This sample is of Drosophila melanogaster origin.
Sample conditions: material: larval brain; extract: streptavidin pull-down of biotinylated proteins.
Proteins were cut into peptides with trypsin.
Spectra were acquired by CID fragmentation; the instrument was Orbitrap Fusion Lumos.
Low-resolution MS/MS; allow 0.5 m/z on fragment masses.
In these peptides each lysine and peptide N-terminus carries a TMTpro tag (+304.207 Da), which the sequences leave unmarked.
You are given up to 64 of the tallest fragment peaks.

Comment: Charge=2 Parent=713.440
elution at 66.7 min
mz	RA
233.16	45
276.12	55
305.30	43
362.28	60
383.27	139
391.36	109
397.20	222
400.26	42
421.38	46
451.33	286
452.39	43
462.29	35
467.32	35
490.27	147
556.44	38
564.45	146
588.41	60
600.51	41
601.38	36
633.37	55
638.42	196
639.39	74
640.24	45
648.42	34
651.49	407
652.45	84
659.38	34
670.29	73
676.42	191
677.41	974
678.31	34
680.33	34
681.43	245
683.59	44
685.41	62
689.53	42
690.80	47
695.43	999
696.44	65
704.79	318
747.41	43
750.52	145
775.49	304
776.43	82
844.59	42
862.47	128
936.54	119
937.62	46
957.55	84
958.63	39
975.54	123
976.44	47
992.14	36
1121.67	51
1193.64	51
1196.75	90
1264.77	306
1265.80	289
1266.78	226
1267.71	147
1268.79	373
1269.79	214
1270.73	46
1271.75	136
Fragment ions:
- 451.33: y1
- 564.45: y2
- 651.49: y3
- 750.52: y4
- 936.54: y5
- 362.28: b1
- 490.27: b2
- 676.42: b3
- 775.49: b4
- 862.47: b5
- 975.54: b6
- 633.37: y3-18
- 659.38: b3-17
- 844.59: b5-18
- 957.55: b6-18
- 462.29: a2
- 648.42: a3
- 704.79: prec-18(2+)
- 452.39: y1 13C
- 652.45: y3 13C
- 776.43: b4 13C
- 937.62: y5 13C
- 976.44: b6 13C
Peptide: GQWVSLK
Reliability: confident
Mods: only the fixed ones; Chemical formula: C54[13C]14H110N12[15N]4O16; Bonds covered: 6 of 6; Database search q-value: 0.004; Taxon: Drosophila melanogaster; Residues whose order the peaks leave open: none